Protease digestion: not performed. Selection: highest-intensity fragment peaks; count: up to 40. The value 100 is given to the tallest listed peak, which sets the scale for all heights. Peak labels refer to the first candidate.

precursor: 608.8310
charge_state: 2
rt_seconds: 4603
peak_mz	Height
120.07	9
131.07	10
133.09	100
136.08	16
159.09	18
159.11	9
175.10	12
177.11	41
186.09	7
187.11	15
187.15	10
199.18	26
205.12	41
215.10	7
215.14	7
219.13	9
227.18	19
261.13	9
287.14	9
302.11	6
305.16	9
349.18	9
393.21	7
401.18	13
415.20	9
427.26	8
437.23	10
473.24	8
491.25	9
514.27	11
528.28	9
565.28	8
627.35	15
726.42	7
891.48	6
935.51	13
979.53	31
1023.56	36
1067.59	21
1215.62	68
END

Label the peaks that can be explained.
159.09 [imm. W]; 187.11 [y2-H2O]; 199.18 [a2]; 205.12 [y2]; 227.18 [b2]; 287.14 [TGQ internal]; 401.18 [WDV internal]; 415.20 [LWD internal]; 473.24 [y5-H2O]; 491.25 [y5]; 514.27 [LWDV internal]; 528.28 [b4]; 627.35 [b5]; 726.42 [b6]

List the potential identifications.
  LLWDVVTGQSV (prob. 99%)